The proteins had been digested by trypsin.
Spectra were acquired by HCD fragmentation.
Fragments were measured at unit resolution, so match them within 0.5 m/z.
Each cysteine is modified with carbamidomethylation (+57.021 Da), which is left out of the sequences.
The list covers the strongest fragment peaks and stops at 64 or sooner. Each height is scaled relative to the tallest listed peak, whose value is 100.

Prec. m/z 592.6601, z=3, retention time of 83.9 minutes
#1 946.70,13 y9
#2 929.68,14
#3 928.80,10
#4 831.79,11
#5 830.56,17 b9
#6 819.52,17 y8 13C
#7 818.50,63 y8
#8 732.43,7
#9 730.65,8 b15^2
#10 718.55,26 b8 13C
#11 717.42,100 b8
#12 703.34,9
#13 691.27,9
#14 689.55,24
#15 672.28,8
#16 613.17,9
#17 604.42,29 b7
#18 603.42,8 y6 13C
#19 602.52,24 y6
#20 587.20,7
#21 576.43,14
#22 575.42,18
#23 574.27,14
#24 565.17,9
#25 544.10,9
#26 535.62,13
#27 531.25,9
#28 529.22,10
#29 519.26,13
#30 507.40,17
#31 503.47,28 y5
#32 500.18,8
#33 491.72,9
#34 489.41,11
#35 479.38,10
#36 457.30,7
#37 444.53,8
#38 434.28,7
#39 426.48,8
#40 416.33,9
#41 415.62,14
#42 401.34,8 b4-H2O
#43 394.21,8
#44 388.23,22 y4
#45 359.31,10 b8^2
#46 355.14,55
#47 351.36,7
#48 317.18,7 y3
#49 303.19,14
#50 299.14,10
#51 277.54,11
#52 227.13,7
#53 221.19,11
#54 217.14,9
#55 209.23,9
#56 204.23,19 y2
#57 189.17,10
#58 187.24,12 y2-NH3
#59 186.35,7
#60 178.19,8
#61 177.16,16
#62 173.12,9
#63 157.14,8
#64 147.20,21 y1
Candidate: LPHAAGGLLQSEVDALGK [firm, 99%]
Modified residues: none; Monoisotopic mass: 1774.9577 Da; Share of listed intensity explained: 45%; Bonds covered: 10 of 17; Protein: Phosphoglycerate kinase (pgk, Q9RUP2); Position in protein: 184-201; Species: Deinococcus radiodurans; Residues whose order the peaks leave open: L1-G7, S11-E12